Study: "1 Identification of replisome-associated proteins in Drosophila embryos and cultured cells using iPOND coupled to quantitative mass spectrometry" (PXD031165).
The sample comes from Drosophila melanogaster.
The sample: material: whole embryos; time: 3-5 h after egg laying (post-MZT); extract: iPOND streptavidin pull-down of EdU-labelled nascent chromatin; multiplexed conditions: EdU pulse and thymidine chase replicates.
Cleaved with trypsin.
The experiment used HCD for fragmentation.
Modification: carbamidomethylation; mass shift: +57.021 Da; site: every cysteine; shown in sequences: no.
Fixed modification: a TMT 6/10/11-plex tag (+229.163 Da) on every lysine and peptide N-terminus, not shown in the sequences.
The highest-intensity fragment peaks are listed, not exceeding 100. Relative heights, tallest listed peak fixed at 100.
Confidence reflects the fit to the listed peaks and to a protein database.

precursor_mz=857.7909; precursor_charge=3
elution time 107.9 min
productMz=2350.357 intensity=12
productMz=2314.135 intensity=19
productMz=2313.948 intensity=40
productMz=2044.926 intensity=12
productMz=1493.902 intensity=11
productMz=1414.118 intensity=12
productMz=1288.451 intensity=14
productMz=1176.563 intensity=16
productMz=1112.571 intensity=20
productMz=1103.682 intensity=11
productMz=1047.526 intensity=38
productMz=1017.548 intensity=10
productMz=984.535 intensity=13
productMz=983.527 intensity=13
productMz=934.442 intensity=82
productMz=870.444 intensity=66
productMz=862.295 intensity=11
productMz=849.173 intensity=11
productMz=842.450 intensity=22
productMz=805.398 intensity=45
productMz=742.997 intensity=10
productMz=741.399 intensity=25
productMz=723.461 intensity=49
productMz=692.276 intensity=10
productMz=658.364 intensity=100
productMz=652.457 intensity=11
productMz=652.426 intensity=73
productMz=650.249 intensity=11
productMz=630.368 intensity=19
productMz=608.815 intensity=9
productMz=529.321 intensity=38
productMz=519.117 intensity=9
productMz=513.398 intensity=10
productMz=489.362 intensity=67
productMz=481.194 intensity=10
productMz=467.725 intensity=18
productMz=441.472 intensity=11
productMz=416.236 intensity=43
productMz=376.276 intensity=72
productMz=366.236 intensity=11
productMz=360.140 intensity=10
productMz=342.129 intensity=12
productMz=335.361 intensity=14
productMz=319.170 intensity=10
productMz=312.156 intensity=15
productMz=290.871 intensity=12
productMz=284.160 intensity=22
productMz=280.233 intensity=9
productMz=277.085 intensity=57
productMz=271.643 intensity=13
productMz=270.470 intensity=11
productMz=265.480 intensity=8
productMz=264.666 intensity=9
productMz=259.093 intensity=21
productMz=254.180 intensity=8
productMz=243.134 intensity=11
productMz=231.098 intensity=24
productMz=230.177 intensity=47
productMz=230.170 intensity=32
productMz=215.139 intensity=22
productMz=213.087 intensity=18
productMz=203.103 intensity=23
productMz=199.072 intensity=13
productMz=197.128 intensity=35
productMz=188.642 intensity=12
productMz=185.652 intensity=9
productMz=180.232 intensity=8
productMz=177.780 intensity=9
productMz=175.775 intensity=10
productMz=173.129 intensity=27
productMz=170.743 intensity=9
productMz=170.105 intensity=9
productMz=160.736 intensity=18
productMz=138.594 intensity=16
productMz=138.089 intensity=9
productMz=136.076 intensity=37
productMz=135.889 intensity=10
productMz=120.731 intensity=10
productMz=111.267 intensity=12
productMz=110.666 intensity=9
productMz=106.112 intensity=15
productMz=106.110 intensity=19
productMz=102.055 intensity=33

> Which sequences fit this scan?
* ADLEM(ox)Q(deam)IESLTEELAYLK [99%]

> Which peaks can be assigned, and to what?
y1+ +K	376.276
y1++	188.642
y2+ +L	489.362
y3+ +Y	652.426
y4+ +A	723.461
b2+ +AD	416.236
b3+ +L	529.321
b4+ +E	658.364
b5+ +M(ox)	805.398
b6+ +Q(deam)	934.442
b7+ +I	1047.526
b8+ +E	1176.563
b5-CH4SO+	741.399
b6-CH4SO+	870.444
b7-CH4SO+	983.527
b8-CH4SO+	1112.571
a4+	630.368
int TEE-H2O	342.129
int TEE	360.140
imm E	102.055
imm Y	136.076
tag ion	230.170
b7-CH4SO+ iso1	984.535

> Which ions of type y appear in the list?
y1, y2, y3 and y4.

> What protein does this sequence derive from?
Keratin, type I cytoskeletal 10 (KRT10, P13645, Homo sapiens), residues 267 to 284.

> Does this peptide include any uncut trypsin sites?
None were missed.